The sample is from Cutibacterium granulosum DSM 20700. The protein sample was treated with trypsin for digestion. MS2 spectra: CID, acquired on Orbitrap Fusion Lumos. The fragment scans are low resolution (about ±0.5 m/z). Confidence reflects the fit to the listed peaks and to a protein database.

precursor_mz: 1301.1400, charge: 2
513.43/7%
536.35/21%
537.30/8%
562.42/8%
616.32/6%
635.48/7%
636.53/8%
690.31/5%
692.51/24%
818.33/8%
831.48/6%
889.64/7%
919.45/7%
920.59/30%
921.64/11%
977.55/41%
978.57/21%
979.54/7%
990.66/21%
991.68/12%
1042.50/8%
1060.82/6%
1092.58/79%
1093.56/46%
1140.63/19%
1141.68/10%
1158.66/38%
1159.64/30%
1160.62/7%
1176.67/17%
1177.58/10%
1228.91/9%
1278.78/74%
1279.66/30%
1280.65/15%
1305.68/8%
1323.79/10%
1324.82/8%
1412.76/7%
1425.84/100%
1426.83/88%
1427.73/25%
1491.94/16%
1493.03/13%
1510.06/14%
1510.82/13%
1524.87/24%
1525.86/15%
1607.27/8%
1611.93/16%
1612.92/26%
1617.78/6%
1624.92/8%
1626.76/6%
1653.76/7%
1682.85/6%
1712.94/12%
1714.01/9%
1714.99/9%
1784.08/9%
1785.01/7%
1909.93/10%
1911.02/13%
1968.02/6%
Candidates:
#1 AYAAAIEQATSVFWN[+0.9840]GPMGVFEIK (secure, 99%)
Mods: deamidation on N15
Chemical formula: C121H177N27O35S
Monoisotopic mass: 2600.2621 Da
Error: +1.3 ppm
Share of listed intensity explained: 80%
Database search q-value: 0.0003
Source protein: Phosphoglycerate kinase (pgk, U1F9C7)
Residues: 309-332
Protein's organism: Cutibacterium granulosum
Order not fixed by the main ion series: A1-E7, P17-M18, F21-K24
Peak labels:
513.43/7% ?
536.35/21% y(4)
537.30/8% y(4) M+1
562.42/8% ?
616.32/6% ?
635.48/7% y(5)
636.53/8% ?
690.31/5% b(7)
692.51/24% y(6)
818.33/8% b(8)
831.48/6% ?
889.64/7% b(9)
919.45/7% ?
920.59/30% y(8)
921.64/11% y(8) M+1
977.55/41% y(9)
978.57/21% y(9) M+1
979.54/7% ?
990.66/21% b(10)
991.68/12% b(10) M+1
1042.50/8% ?
1060.82/6% b(11)-NH3
1092.58/79% y(10)
1093.56/46% y(10) M+1
1140.63/19% ?
1141.68/10% ?
1158.66/38% b(12)-H2O
1159.64/30% b(12)-H2O M+1
1160.62/7% ?
1176.67/17% b(12)
1177.58/10% b(12) M+1
1228.91/9% ?
1278.78/74% y(11)
1279.66/30% y(11) M+1
1280.65/15% ?
1305.68/8% b(13)-H2O
1323.79/10% b(13)
1324.82/8% b(13) M+1
1412.76/7% ?
1425.84/100% y(12)
1426.83/88% y(12) M+1
1427.73/25% ?
1491.94/16% b(14)-H2O
1493.03/13% b(14)-H2O M+1
1510.06/14% b(14)
1510.82/13% ?
1524.87/24% y(13)
1525.86/15% y(13) M+1
1607.27/8% ?
1611.93/16% y(14)
1612.92/26% ?
1617.78/6% ?
1624.92/8% b(15)
1626.76/6% ?
1653.76/7% a(16)
1682.85/6% ?
1712.94/12% y(15)
1714.01/9% y(15) M+1
1714.99/9% ?
1784.08/9% y(16)
1785.01/7% y(16) M+1
1909.93/10% b(18)
1911.02/13% b(18) M+1
1968.02/6% ?